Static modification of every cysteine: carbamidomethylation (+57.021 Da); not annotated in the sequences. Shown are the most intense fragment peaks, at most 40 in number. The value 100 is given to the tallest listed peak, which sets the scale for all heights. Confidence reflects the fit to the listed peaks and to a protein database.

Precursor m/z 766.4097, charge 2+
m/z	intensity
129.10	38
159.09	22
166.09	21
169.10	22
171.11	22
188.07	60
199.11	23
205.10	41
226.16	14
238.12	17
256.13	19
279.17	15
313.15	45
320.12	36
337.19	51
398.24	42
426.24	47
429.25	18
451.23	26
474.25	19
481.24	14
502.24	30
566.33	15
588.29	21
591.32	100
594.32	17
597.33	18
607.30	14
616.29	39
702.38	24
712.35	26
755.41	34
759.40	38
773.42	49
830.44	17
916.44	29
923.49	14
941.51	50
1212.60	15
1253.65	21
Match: GAKTATTAAPAPTGGLF - 90%
Mods: none
Formula: C68H110N18O22
Bond coverage: 6 of 16
Stretches of unproven order: G1-A5, T6-A8, P10-A11, P12-G15
Labelled peaks: 591.32 = y6, 337.19 = int. APAP, 941.51 = b11, 773.42 = b9, 426.24 = int. PTGGL, 313.15 = int. PTGG, 759.40 = y8, 755.41 = b9-18, 702.38 = b8, 166.09 = y1, 1253.65 = b15, 256.13 = int. PTG, 429.25 = b5, 830.44 = y9, 238.12 = int. PTG-18, 279.17 = y2, 481.24 = int. PAPTGG, 923.49 = b11-18

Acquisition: Taxon: Caenorhabditis elegans. The sample: strain: syp-4::ha(ie29); gfp::cosa-1(meIs8); genotype: HA-tagged SYP-4, GFP-tagged COSA-1; material: meiotic nuclei from germline; time: young adult (48 hours after L1); medium: peptone-enriched nematode growth medium with E. coli OP50; treatment: bait: anti-HA antibody (SYP-4::HA); extract: anti-HA immunoprecipitation, in-gel digestion. For digestion, chymotrypsin was used.